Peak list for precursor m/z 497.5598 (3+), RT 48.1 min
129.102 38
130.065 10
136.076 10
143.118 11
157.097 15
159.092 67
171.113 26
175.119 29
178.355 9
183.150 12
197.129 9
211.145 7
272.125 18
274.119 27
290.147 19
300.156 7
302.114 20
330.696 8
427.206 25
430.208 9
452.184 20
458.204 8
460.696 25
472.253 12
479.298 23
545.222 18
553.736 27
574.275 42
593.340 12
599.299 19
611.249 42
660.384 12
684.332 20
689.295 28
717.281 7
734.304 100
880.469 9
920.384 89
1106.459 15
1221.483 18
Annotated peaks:
internal-GV-CO: 129.102
a2: 143.118
internal-GV: 157.097
imm(W): 159.092
b2: 171.113
y1: 175.119
internal-GVD: 272.125
internal-DW-CO: 274.119
y2: 290.147
internal-DW: 302.114
y3: 427.206
y6-NH3++: 452.184
internal-GVDW: 458.204
y6++: 460.696
y7-NH3++: 545.222
y7++: 553.736
y4: 574.275
y8++: 611.249
y10++: 689.295
y5-NH3: 717.281
y5: 734.304
y6: 920.384
y7: 1106.459
y8: 1221.483
Suggested sequence: LGVDWWC(+57.02)FHDR - 99%
PTMs: carbamidomethylation on C7 | Chemical formula: C69H91N19O17S | Bond coverage: 10 of 10

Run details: In terms of species, the sample is from Arabidopsis thaliana. Conditions of this sample: material: whole seedlings; time: 11 days old. Proteins were subjected to digestion with trypsin. MS/MS on Orbitrap Fusion Lumos, fragmentation by HCD.